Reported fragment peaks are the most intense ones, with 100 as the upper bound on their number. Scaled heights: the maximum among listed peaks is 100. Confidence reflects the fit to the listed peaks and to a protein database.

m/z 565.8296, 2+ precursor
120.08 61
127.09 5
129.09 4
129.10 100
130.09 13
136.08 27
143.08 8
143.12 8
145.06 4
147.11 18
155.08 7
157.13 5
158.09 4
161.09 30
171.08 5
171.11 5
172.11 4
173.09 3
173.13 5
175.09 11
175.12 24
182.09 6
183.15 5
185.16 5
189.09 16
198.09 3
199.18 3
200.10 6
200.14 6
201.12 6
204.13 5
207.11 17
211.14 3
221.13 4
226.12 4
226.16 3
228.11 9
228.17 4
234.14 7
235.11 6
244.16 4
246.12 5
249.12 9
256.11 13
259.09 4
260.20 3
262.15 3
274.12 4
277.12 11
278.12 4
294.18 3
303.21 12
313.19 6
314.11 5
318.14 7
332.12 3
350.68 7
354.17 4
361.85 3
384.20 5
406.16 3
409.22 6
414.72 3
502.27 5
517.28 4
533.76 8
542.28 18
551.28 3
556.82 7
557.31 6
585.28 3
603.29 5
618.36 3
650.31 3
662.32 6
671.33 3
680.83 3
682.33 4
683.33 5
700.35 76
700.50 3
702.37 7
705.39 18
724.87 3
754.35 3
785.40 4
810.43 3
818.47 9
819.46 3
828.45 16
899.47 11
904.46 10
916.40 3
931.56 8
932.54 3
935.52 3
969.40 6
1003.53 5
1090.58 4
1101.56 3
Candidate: QALISLSDKR, probability 0.90
Mods: none; Chemical formula: C48H87N15O16; Monoisotopic mass: 1129.6455 Da; Cleavages seen: 6 of 9; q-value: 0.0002
Ion assignments: y1-NH3 = 158.09; a2 = 172.11; y1 = 175.12; b2-H2O = 182.09; b2 = 200.10; y2 = 303.21; b3 = 313.19; parent-H2O²⁺ = 556.82; y5 = 618.36; y6 = 705.39; b8-H2O = 810.43; y7 = 818.47; b8 = 828.45; y8 = 931.56

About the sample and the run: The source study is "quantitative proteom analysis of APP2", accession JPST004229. Sample origin: Arabidopsis thaliana. The peptides come from proteins digested with trypsin. Acquired on Orbitrap Exploris 480 with HCD.